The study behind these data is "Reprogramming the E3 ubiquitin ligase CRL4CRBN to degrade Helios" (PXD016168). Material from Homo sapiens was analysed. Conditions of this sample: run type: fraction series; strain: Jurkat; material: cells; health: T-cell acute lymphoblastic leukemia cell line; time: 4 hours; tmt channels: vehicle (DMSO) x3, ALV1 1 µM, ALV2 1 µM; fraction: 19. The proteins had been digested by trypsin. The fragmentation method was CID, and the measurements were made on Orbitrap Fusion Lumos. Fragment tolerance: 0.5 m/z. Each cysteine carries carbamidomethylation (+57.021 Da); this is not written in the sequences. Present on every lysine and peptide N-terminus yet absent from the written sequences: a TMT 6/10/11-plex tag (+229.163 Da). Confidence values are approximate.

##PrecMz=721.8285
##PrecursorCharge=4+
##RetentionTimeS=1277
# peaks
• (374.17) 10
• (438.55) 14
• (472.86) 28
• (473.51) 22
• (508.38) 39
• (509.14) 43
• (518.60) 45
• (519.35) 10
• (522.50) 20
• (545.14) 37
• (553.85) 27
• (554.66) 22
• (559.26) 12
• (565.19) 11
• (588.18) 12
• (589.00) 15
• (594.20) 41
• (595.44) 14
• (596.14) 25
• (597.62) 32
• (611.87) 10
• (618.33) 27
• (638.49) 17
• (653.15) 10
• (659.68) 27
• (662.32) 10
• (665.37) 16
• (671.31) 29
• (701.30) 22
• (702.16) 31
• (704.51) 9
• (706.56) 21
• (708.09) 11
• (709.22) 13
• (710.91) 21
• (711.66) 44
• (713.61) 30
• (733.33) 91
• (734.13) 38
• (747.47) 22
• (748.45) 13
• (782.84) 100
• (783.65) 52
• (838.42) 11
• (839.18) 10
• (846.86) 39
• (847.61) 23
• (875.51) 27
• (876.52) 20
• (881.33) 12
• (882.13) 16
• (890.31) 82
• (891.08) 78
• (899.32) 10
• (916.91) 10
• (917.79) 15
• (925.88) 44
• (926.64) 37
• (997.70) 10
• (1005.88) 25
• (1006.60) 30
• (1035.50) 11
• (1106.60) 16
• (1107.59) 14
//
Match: WSDEQCASQVM(ox)QTGQQHPQTHR
How sure: 90%
Calculated monoisotopic mass: 2883.2980 Da
Precursor error: -4.5 ppm
Explained intensity: 33%
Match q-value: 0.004
Protein: Dedicator of cytokinesis protein 2 (DOCK2, Q92608)
Protein positions: 1253-1274
Fragment annotation: b3 = 618.33, y5 = 638.49, y11++ = 659.68, y18+++ = 713.61, y12++ = 733.33, b4 = 747.47, b4 13C = 748.45, y13++ = 782.84, y14++ = 846.86, b5 = 875.51, y15++ = 890.31, y16++ = 925.88, b6 = 1035.50, b7 = 1106.60, b7 13C = 1107.59